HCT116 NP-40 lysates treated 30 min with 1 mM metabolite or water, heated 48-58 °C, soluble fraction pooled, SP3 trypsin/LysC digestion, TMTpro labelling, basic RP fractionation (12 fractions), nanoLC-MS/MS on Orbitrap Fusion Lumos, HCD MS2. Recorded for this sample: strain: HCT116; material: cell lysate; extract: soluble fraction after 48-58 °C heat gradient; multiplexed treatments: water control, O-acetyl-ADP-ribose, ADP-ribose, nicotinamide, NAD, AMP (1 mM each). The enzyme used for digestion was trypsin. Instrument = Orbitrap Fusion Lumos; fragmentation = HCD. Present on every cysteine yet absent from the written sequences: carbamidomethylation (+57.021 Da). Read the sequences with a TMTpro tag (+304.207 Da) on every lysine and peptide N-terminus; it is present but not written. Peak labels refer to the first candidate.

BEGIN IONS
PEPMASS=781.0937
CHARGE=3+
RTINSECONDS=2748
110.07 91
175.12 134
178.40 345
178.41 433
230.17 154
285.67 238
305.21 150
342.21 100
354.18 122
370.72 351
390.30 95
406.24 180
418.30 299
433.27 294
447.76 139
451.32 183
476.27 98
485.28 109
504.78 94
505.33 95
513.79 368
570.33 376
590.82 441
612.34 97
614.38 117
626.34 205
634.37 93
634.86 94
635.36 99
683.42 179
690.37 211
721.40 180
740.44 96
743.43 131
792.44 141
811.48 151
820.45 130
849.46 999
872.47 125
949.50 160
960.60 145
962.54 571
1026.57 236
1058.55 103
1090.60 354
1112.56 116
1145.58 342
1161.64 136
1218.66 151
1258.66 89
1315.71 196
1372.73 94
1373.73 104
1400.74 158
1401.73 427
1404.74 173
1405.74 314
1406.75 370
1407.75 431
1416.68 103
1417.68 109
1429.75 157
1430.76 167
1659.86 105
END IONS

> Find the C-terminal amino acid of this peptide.
Arginine (R).

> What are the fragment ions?
mz,ion
175.12,y1
634.37,y5
721.40,y6
792.44,y7
849.46,y8
962.54,y9
1090.60,y10
1161.64,y11
1218.66,y12
1315.71,y13
1372.73,y14
1429.75,y15
433.27,b1
570.33,b2
285.67,b2^2+
683.42,b3
342.21,b3^2+
740.44,b4
370.72,b4^2+
811.48,b5
406.24,b5^2+
485.28,b7^2+
1026.57,b8
513.79,b8^2+
590.82,b10^2+
626.34,b11^2+
690.37,b12^2+
447.76,b6-H2O^2+
476.27,b7-H2O^2+
504.78,b8-H2O^2+
354.18,int(PGAQ)
110.07,imm H
305.21,whole tag
1373.73,y14 isotope
1430.76,y15 isotope

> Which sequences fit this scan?
1. QHLGATGGPGAQLGASFLQAR, very strong
Probably co-isolated: ISWEEYK (2+), giving y1 451.32, b2 505.33, y2 614.38, y3 743.43, b4 820.45, y4 872.47, b5 949.50, y5 1058.55, b6 1112.56, y6 1145.58